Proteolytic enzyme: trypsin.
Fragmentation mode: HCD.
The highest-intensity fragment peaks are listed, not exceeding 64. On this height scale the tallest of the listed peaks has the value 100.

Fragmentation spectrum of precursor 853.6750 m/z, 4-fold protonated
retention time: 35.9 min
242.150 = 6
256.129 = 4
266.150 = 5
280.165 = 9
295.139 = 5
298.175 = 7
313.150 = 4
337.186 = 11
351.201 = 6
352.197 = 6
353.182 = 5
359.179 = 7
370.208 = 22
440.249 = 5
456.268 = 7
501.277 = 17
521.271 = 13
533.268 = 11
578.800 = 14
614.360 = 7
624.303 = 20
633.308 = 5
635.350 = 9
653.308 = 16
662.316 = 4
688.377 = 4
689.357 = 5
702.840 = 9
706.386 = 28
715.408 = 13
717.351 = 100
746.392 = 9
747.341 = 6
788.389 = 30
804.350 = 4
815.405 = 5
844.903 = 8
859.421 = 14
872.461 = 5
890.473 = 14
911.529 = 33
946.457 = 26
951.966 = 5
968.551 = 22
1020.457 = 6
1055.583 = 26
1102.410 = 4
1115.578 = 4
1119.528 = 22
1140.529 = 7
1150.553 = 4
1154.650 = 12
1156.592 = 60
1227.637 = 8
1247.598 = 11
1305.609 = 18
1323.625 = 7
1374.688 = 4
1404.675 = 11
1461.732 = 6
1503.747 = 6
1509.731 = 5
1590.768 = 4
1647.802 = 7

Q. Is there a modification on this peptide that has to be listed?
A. The answer is no.

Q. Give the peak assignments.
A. 533.268: y5 | 717.351: y7 | 359.179: y7 2+ | 788.389: y8 | 859.421: y9 | 946.457: y10 | 1156.592: y12 | 578.800: y12 2+ | 1227.637: y13 | 1374.688: y14 | 1461.732: y15 | 1647.802: y16 | 951.966: y19 2+ | 242.150: b2 | 370.208: b3 | 635.350: b6 | 706.386: b7 | 890.473: b9 | 1115.578: b11 | 1509.731: b15 | 521.271: y11-H2O 2+ | 815.405: y16-H2O 2+ | 1140.529: y23-NH3 2+ | 352.197: b3-H2O | 353.182: b3-NH3 | 688.377: b7-H2O | 689.357: b7-NH3 | 872.461: b9-H2O | 256.129: internal APS | 266.150: internal PPA | 280.165: internal PLS-H2O | 295.139: internal SPQ-H2O | 298.175: internal PLS | 313.150: internal SPQ | 337.186: internal PPAA | 440.249: internal PLSAA

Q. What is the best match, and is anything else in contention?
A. QLQPPAAPSPQSYGSPASWSFAPLSAAPSPSSSR - 99%